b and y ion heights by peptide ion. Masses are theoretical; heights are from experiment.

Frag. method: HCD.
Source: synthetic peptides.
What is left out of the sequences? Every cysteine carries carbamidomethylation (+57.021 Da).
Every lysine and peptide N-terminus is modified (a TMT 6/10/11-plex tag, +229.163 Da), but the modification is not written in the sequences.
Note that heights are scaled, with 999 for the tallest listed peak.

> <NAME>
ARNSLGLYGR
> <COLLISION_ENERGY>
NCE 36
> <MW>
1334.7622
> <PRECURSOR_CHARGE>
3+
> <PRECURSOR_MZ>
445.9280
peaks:
175.12 350 (y1)
198.11 10 (y3²⁺)
229.16 200 (b2²⁺)
232.14 110 (y2)
254.65 10 (y4²⁺)
286.18 50 (b3²⁺)
301.21 70 (b1)
329.70 110 (b4²⁺)
386.24 20 (b5²⁺)
395.20 380 (y3)
414.75 360 (b6²⁺)
471.29 360 (b7²⁺)
508.29 150 (y4)
518.29 30 (y9²⁺)
552.82 130 (b8²⁺)
565.31 999 (y5)
581.33 200 (b9²⁺)
658.38 20 (b4)
678.39 180 (y6)
765.43 150 (y7)
828.49 120 (b6)
879.47 130 (y8)
941.57 60 (b7)

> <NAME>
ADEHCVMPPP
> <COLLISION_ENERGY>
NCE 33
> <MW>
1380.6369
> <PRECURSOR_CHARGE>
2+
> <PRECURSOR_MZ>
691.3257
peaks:
116.07 40 (y1)
213.12 529 (y2)
310.18 999 (y3)
416.23 90 (b2)
421.69 410 (b5²⁺)
441.22 30 (y4)
471.22 340 (b6²⁺)
536.74 180 (b7²⁺)
545.28 70 (b3)
585.27 20 (b8²⁺)
682.34 100 (b4)
842.37 180 (b5)
941.43 280 (b6)
1072.48 340 (b7)

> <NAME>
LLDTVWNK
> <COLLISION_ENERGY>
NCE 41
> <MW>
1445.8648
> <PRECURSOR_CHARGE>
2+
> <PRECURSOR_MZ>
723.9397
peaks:
343.25 749 (b1)
376.28 420 (y1)
456.34 260 (b2)
490.32 440 (y2)
571.37 999 (b3)
672.41 519 (b4)
676.40 480 (y3)
771.48 280 (b5)
775.47 100 (y4)
876.51 160 (y5)
957.56 60 (b6)
991.54 80 (y6)
1071.60 30 (b7)
1104.63 70 (y7)

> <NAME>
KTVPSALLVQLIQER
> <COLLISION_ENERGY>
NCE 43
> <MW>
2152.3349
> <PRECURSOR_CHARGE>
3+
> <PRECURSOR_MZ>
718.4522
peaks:
175.12 789 (y1)
294.22 290 (b1²⁺)
304.16 110 (y2)
344.74 789 (b2²⁺)
394.28 859 (b3²⁺)
432.22 160 (y3)
442.80 80 (b4²⁺)
486.32 989 (b5²⁺)
521.84 999 (b6²⁺)
545.30 250 (y4)
578.38 609 (b7²⁺)
587.43 360 (b1)
634.92 180 (b8²⁺)
658.39 270 (y5)
684.45 40 (b9²⁺)
688.48 360 (b2)
786.45 240 (y6)
787.54 320 (b3)
884.60 30 (b4)
885.52 390 (y7)
971.63 130 (b5)
998.60 250 (y8)
1042.67 190 (b6)
1111.68 80 (y9)
1155.75 110 (b7)
1182.72 50 (y10)
1268.83 30 (b8)
1269.75 60 (y11)
1366.81 250 (y12)

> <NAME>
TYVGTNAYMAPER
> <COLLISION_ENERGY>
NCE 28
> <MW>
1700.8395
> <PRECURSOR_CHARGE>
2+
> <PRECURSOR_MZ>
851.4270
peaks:
175.12 803 (y1)
331.22 700 (b1)
401.21 402 (y3)
494.28 937 (b2)
593.35 999 (b3)
650.37 237 (b4)
936.50 525 (b7)
1099.56 391 (b8)
1109.50 855 (y10)
1208.57 690 (y11)
1230.60 505 (b9)
1301.64 721 (b10)
1371.64 793 (y12)

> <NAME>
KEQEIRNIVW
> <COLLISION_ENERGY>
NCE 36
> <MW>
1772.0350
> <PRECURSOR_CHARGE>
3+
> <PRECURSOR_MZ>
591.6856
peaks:
205.10 512 (y1)
294.22 154 (b1²⁺)
304.17 179 (y2)
358.74 359 (b2²⁺)
422.77 205 (b3²⁺)
487.29 999 (b4²⁺)
543.83 435 (b5²⁺)
587.43 51 (b1)
621.88 154 (b6²⁺)
678.90 589 (b7²⁺)
687.39 154 (y5)
735.45 743 (b8²⁺)
784.98 435 (b9²⁺)
800.48 666 (y6)
929.52 154 (y7)
973.57 102 (b4)
1057.58 205 (y8)
1086.66 26 (b5)
1186.62 205 (y9)